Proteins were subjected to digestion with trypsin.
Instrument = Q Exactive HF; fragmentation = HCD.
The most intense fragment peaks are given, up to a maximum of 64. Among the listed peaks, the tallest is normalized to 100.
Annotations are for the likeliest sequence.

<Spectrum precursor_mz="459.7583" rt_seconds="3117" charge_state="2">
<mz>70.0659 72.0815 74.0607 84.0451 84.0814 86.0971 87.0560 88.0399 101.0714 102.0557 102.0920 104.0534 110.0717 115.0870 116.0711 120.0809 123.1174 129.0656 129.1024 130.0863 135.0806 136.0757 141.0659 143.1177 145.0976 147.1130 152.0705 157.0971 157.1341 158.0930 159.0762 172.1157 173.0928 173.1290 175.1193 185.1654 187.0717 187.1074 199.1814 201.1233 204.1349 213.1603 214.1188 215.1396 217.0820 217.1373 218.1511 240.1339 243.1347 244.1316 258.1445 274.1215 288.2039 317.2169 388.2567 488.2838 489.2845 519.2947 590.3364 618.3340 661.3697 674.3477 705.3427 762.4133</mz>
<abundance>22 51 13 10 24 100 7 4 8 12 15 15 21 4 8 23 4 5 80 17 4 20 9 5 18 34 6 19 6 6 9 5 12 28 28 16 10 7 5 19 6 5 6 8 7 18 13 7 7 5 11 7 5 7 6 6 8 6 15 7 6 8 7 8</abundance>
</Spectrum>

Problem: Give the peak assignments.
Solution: [(147.1130, "y1 +K"), (218.1511, "y2 +A"), (317.2169, "y3 +V"), (388.2567, "y4 +A"), (519.2947, "y5 +M"), (590.3364, "y6 +A"), (661.3697, "y7 +A"), (762.4133, "y8 +T"), (157.0971, "b2 +GV"), (258.1445, "b3 +T"), (130.0863, "y1-NH3"), (201.1233, "y2-NH3"), (240.1339, "b3-H2O"), (129.1024, "a2"), (274.1215, "internal AAM"), (72.0815, "imm. V"), (74.0607, "imm. T"), (84.0814, "imm. K-NH3"), (104.0534, "imm. M")]

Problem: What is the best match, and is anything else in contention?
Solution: GVTAAMAVAK - high, 99%

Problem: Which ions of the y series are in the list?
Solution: y1, y2, y3, y4, y5, y6, y7 and y8.